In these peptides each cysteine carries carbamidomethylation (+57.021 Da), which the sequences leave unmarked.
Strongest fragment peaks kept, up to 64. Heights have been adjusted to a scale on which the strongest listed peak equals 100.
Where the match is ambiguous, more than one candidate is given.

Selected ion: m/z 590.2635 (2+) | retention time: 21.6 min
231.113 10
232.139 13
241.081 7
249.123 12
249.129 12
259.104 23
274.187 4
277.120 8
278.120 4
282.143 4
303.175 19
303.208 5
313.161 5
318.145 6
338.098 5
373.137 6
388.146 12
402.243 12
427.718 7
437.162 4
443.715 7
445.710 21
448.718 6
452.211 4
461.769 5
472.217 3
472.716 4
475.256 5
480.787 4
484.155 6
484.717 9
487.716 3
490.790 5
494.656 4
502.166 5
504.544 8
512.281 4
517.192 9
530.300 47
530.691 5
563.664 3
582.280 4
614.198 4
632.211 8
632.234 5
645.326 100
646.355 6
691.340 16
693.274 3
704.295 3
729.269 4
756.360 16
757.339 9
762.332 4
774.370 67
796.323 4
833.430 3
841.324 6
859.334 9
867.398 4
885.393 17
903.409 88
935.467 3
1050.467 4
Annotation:
- 232.139: y2
- 303.175: y3
- 402.243: y4
- 530.300: y5
- 645.326: y6
- 774.370: y7
- 903.409: y8
- 452.211: y8(2+)
- 277.120: b2
- 756.360: y7-H2O
- 757.339: y7-NH3
- 885.393: y8-H2O
- 259.104: b2-H2O
- 388.146: b3-H2O
- 517.192: b4-H2O
- 632.211: b5-H2O
- 859.334: b7-H2O
- 249.123: a2
Ranked matches:
  EFEEDQVAGR (0.99)
Monoisotopic mass: 1178.5204 Da; Cleavages seen: 7 of 9; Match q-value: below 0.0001; Source protein: U3 small nucleolar RNA-interacting protein 2 (RRP9, A0A3Q1NCN2); Residues: 106-115; Order taken from the database: E1-F2, G9-R10

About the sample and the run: The sample material stems from Bos taurus. Recorded for this sample: strain: Holstein (donor dams); material: pooled embryos; setting: developed in vivo; time: blastocyst. The protease used was trypsin. The instrument in this experiment was timsTOF Pro.